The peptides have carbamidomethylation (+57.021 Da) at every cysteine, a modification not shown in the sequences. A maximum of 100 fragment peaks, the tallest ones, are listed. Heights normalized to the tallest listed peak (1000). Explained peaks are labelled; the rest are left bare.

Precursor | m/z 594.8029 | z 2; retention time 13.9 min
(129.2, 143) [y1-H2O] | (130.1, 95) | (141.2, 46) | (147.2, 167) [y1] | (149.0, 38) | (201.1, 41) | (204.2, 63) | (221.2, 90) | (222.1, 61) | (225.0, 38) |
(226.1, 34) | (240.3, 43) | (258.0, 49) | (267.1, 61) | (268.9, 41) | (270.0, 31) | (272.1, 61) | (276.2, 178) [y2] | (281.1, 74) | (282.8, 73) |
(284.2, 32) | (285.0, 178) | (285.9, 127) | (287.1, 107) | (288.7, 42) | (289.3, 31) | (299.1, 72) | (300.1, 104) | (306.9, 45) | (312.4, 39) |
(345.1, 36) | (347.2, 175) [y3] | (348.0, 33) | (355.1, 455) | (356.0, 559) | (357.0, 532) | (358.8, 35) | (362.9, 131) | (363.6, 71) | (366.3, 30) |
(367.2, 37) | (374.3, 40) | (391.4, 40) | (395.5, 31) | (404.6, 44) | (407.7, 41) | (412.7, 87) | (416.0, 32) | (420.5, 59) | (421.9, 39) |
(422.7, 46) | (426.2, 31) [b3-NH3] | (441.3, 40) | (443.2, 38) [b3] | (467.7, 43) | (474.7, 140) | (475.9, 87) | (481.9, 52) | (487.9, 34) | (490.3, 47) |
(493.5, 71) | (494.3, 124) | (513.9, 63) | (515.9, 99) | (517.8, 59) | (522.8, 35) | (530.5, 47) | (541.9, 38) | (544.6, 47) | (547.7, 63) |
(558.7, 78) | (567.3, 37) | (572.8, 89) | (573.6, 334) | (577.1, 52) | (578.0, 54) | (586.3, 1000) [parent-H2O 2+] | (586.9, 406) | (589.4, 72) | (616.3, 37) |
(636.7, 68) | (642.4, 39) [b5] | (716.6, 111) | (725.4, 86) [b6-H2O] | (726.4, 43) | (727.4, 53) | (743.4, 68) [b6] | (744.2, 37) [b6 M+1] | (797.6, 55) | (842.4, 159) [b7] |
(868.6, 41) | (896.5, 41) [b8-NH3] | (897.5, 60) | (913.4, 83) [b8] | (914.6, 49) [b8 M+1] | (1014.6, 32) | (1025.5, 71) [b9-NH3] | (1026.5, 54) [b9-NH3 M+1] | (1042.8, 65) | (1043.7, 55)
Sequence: (+43.01)-RNEAQTVAEK [doubtful, 25%]; else another sequence or form [leaning, 75%]
Measured neutral mass: 1187.591 Da

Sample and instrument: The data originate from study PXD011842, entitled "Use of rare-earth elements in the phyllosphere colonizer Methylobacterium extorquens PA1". The sample is from Methylorubrum extorquens PA1. Sample details: strain: PA1; material: bacterial cells. Proteins were digested with trypsin. Instrument: Orbitrap Fusion (fragmentation by HCD). Fragment m/z values are accurate only to about 0.5.